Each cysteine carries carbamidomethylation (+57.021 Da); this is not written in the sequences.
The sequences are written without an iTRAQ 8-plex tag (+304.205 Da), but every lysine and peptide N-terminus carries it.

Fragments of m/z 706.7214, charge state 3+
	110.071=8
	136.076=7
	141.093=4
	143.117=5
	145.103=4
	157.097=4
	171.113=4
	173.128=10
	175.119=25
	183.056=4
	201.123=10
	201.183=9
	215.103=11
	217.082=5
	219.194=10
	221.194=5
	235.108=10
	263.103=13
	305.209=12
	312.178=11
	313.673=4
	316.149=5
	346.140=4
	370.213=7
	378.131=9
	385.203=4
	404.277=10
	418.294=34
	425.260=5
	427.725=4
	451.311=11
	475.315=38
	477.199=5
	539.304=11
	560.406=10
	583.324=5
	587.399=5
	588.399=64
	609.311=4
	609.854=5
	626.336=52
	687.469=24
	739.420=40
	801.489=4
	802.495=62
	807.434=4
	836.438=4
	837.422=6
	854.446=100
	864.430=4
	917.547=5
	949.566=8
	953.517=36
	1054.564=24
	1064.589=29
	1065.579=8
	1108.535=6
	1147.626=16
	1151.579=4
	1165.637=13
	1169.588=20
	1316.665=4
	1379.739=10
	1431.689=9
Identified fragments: 110.07 is imm H; 143.12 is internal GI-CO; 171.11 is internal GI; 173.13 is internal TV-CO; 175.12 is y(1)+; 201.12 is internal TV; 215.10 is internal VD; 217.08 is internal DT; 235.11 is internal DF-CO; 263.10 is internal DF; 312.18 is y(2)+; 313.67 is y(5)++; 316.15 is internal DTV; 370.21 is y(6)++; 378.13 is internal DFD; 418.29 is b(1)+; 425.26 is y(3)+; 427.73 is y(7)++; 475.32 is b(2)+; 477.20 is internal VDFD; 539.30 is y(4)+; 560.41 is a(3)+; 588.40 is b(3)+; 609.31 is y(5)-NH3+; 626.34 is y(5)+; 687.47 is b(4)+; 739.42 is y(6)+; 802.50 is b(5)+; 836.44 is y(7)-H2O+; 837.42 is y(7)-NH3+; 854.45 is y(7)+; 949.57 is b(6)+; 953.52 is y(8)+; 1054.56 is y(9)+; 1064.59 is b(7)+; 1147.63 is b(8)-H2O+; 1151.58 is y(10)-H2O+; 1165.64 is b(8)+; 1169.59 is y(10)+; 1316.67 is y(11)+; 1379.74 is b(10)+; 1431.69 is y(12)+
Proposed peptide: IGIVDFDTVDISNLHR
ID confidence: very high
Other possibilities: nothing close
Molecular formula: C87[13C]7H152N25[15N]O29; Intensity explained: 85%; Bonds covered: 15 of 15; Taxon: Phaeodactylum tricornutum

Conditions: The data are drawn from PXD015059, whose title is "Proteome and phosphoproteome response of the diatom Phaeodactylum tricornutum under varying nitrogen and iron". Biological source: Phaeodactylum tricornutum. Recorded for this sample: material: cells. Cleaved with trypsin. The peptides were measured on LTQ Orbitrap Velos.